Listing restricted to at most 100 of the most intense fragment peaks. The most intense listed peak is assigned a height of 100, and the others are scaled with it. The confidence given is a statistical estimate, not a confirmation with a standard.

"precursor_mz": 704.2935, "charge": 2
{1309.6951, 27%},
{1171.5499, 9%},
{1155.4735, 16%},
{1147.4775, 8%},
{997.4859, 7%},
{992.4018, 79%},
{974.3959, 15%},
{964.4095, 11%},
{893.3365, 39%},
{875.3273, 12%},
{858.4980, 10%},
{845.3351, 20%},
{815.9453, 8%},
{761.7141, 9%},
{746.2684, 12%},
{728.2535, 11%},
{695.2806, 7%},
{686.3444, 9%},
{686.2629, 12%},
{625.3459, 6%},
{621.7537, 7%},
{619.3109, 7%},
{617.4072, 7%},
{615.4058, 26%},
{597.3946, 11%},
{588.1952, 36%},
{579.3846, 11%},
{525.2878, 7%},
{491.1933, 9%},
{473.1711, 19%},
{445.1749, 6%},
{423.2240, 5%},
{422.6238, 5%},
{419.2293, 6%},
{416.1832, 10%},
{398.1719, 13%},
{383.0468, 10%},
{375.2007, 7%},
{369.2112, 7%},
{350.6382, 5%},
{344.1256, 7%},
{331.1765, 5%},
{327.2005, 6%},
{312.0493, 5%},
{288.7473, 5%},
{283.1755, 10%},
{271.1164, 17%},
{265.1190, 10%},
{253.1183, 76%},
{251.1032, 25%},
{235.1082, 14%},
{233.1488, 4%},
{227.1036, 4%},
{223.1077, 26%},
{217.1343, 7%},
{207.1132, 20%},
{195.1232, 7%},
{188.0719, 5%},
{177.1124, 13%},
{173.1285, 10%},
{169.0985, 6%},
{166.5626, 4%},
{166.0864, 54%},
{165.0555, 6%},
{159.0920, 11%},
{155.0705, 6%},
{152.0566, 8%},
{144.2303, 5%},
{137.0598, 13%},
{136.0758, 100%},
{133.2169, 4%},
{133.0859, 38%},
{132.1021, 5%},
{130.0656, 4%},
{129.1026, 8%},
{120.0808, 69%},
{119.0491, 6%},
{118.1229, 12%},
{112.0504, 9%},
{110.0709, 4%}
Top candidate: FPMDEDSAVYSF, probability 90%
Elemental formula: C64H86N12O22S; Calculated mass: 1406.5700 Da; Backbone bonds with an ion: 5 of 11; Protein: von Willebrand factor A domain-containing protein 5A (VWA5A, O00534); Protein positions: 53-64; Taxon: Homo sapiens; Observed mass: 1406.572 Da; Stretches of unproven order: F1-D4, E5-A8
Annotated peaks: imm. F = 120.0808 | imm. Y = 136.0758 | y1 = 166.0864 | a2 = 217.1343 | int. YS-CO = 223.1077 | y2-H2O = 235.1082 | int. YS = 251.1032 | y2 = 253.1183 | int. PMD = 344.1256 | y3-H2O = 398.1719 | y3 = 416.1832 | int. PMDE = 473.1711 | b4 = 491.1933 | int. PMDED = 588.1952 | precursor-H2O²⁺ = 695.2806 | b8-H2O = 875.3273 | b8 = 893.3365 | a9 = 964.4095 | b9-H2O = 974.3959 | b9 = 992.4018 | b10 = 1155.4735

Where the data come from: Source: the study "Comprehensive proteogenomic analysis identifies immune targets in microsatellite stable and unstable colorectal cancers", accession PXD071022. Taxonomy: Homo sapiens. Sample conditions: material: primary tumor tissue (rectum); clinical group: rectum adenocarcinoma; extract: HLA class I peptides (W6/32 immunoprecipitation). Sample preparation did not include digestion with a protease. The instrument was Orbitrap Ascend.